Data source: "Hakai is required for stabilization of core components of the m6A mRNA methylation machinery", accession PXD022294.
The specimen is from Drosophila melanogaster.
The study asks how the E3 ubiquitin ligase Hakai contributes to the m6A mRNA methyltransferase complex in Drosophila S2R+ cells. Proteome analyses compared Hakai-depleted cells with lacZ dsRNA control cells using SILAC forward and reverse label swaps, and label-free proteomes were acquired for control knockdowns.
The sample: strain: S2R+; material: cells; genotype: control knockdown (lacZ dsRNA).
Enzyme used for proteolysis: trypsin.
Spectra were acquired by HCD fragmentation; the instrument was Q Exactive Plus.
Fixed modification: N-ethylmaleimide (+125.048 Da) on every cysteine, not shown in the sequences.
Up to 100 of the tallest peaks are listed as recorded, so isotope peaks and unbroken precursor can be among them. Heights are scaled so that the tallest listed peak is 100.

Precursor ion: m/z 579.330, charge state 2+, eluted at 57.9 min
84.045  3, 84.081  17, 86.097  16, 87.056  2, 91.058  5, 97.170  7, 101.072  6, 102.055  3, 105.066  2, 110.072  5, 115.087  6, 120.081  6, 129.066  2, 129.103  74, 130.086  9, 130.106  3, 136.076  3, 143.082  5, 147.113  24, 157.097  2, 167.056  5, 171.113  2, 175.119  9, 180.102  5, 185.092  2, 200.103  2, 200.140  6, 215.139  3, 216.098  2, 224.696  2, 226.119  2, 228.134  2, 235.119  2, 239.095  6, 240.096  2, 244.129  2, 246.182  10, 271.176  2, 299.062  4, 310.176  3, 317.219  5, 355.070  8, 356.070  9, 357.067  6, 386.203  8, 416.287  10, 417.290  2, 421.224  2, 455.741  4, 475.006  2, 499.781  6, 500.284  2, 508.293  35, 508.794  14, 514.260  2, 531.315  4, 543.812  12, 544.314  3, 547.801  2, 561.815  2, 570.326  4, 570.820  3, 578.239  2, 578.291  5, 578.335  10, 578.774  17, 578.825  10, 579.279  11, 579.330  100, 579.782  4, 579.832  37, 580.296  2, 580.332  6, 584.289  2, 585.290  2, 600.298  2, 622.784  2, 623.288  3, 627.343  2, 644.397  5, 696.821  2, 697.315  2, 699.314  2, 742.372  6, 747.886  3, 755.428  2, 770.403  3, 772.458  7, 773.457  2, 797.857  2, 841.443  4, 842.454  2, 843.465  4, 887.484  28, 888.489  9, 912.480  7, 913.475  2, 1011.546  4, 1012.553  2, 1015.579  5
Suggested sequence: AAKDQIDVAVK
Reliability: 99%
Close rivals: n/a
Mods: none
Chemical formula: C50H88N14O17
Bond coverage: 10 of 10
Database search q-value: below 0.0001
Neutral mass: 1156.645 Da
Order not shown by the fragments: none
Fragment assignments: 84.045 = immonium Q-17, 84.081 = immonium K-17, 86.097 = immonium L/I, 101.072 = immonium Q, 115.087 = a2, 129.103 = y1-18, 130.086 = y1-17, 130.106 = y1-18 13C, 143.082 = b2, 147.113 = y1, 171.113 = internal VA, 200.140 = internal AK, 244.129 = internal KD, 246.182 = y2, 271.176 = b3, 317.219 = y3, 386.203 = b4, 416.287 = y4, 417.290 = y4 13C, 421.224 = b8^2, 499.781 = y9-17^2, 500.284 = y9-17^2 13C, 508.293 = y9^2, 508.794 = y9^2 13C, 514.260 = b5, 531.315 = y5, 543.812 = y10^2, 544.314 = y10^2 13C, 570.326 = prec-18^2, 570.820 = prec-17^2, 579.330 = prec^2, 579.832 = prec^2 13C, 580.332 = prec^2 13C2, 627.343 = b6, 644.397 = y6, 742.372 = b7, 755.428 = y7-17, 772.458 = y7, 773.457 = y7 13C, 841.443 = b8, 842.454 = b8 13C, 887.484 = y8, 888.489 = y8 13C, 912.480 = b9, 913.475 = b9 13C, 1011.546 = b10, 1012.553 = b10 13C, 1015.579 = y9